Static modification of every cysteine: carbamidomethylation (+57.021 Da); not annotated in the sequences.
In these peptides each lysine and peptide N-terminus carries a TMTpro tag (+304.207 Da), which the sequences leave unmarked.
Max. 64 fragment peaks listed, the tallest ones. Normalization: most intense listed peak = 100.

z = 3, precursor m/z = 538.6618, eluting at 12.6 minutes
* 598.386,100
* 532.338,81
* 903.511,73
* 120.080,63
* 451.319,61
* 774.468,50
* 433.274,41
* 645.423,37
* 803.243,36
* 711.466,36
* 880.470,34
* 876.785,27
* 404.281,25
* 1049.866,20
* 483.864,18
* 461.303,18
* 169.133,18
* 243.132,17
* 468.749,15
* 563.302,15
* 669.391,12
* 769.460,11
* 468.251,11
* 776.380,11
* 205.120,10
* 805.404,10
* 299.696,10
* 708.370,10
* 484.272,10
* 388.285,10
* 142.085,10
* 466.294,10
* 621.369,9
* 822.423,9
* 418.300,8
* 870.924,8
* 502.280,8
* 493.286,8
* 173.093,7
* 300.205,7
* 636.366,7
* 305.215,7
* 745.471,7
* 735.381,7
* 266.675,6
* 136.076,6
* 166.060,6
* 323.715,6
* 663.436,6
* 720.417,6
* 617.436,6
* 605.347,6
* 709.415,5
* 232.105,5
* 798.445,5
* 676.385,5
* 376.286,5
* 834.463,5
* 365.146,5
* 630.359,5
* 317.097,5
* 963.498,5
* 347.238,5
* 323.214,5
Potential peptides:
1. QVLEELFK [probable, 90%]
2. QVIEELFK [outside chance, 10%]
Modified residues: only the fixed ones
Chemical formula: C63[13C]14H126N12[15N]4O20
Monoisotopic mass: 1612.9685 Da
Intensity explained: 52%
Bond coverage: 7 of 7
Residues the ladder does not order: none
Annotated peaks under the best match: 451.319 y1, 598.386 y2, 299.696 y2^2, 711.466 y3, 433.274 b1, 532.338 b2, 645.423 b3, 774.468 b4, 903.511 b5, 617.436 a3, 243.132 internal LE, 120.080 immonium F, 305.215 cleaved tag

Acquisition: Origin (species): Homo sapiens. Conditions of this sample: run type: fraction series; material: spinal cord tissue; extract: high-pH reversed-phase peptide fraction; fraction: 05. Peptides were produced with trypsin as the protease. Measured on Orbitrap Astral (HCD).